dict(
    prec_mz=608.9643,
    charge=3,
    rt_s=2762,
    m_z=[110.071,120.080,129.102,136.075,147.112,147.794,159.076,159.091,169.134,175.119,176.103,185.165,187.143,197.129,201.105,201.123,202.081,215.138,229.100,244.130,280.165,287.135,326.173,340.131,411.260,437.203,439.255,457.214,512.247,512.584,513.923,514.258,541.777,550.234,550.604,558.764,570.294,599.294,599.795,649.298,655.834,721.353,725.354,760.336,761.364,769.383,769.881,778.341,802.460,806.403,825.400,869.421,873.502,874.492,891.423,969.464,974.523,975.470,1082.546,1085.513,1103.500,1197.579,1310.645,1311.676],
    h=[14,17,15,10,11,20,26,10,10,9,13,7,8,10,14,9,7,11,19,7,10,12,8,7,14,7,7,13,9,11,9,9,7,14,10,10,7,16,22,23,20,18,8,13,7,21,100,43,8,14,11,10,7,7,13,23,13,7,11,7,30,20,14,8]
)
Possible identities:
  TGQPMIN[Deamidated]LYTDRETGK [0.99]
Mods: deamidation on N7
Monoisotopic mass: 1823.8724 Da
Error: -0.7 ppm
Matched intensity: 45%
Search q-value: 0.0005
Stretches of unproven order: T1-G2, T10-G15
Ion assignments: 147.11 -> y1, 806.40 -> y7, 969.46 -> y8, 1082.55 -> y9, 541.78 -> y9^2, 1197.58 -> y10, 599.29 -> y10^2, 1310.65 -> y11, 655.83 -> y11^2, 721.35 -> y12^2, 769.88 -> y13^2, 159.08 -> b2, 287.14 -> b3, 129.10 -> y1-H2O, 761.36 -> y13-NH3^2, 825.40 -> y14-NH3^2, 1103.50 -> b10-NH3, 457.21 -> PMIN[Deamidated] internal, 570.29 -> PMIN[Deamidated]L internal, 136.08 -> imm(Y), 599.80 -> y10^2 isotope

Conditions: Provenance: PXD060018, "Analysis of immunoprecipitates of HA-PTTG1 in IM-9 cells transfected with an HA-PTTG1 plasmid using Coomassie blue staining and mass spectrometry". Sample organism: Homo sapiens. Conditions of this sample: strain: IM-9; material: cells; genotype: overexpression of HA-PTTG1; treatment: anti-HA immunoprecipitation (bait HA-PTTG1); extract: anti-HA agarose immunoprecipitate, SDS-PAGE gel bands. Cleaved with trypsin. Spectra were acquired by HCD fragmentation; the instrument was LTQ Orbitrap.